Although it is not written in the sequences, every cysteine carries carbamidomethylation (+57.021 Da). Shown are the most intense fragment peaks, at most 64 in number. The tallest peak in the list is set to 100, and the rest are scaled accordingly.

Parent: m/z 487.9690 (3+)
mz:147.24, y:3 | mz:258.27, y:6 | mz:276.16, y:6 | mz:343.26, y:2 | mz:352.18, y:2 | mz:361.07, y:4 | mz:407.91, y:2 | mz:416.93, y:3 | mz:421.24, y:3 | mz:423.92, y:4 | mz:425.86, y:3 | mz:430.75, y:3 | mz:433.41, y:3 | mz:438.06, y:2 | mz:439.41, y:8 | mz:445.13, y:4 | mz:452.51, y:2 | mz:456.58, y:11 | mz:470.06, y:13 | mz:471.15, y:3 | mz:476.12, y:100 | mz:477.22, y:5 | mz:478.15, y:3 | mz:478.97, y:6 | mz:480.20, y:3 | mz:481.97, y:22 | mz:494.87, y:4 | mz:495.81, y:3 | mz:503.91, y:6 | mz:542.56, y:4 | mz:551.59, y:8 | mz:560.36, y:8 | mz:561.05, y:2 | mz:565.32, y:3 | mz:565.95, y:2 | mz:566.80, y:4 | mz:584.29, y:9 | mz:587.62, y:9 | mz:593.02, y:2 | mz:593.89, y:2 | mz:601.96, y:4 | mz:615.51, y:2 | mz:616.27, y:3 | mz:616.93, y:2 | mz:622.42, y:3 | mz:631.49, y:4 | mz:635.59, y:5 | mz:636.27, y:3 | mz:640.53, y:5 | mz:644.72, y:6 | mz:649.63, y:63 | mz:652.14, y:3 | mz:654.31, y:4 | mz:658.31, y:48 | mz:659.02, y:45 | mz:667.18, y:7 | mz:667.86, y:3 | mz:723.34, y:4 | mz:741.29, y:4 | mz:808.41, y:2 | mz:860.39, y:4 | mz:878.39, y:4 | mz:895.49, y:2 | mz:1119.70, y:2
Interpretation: EALRLASHKLPVK, secure
PTMs: none
Molecular formula: C66H116N20O17
Precursor mass error: +1.7 ppm
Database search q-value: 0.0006
Precursor neutral mass: 1460.885 Da
Stretches of unproven order: E1-A2, L3-R4, L5-A6, P11-V12
Fragment assignments: 343.26 y3 | 470.06 b4 | 471.15 b4 iso1 | 481.97 parent-H2O 3+ | 503.91 b9 2+ | 551.59 b10-H2O 2+ or b10-NH3 2+ | 560.36 b10 2+ | 565.32 b5-H2O | 584.29 y5 | 631.49 y11 2+ | 636.27 b6-H2O | 654.31 b6 | 658.31 b12 2+ | 723.34 b7-H2O | 741.29 b7 | 808.41 y7 | 860.39 b8-H2O | 878.39 b8 | 1119.70 b10

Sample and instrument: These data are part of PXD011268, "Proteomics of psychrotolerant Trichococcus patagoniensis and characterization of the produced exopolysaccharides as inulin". Species of origin: Trichococcus patagoniensis. The sample: strain: DSM 18806T; material: cells; treatment: growth at 0 °C; extract: French press lysate, in-gel tryptic digest; fraction: gel slice d. Digestion was done with trypsin. The mass spectrometer used was LTQ Orbitrap, with CID as the fragmentation method. Fragment tolerance: 0.5 m/z.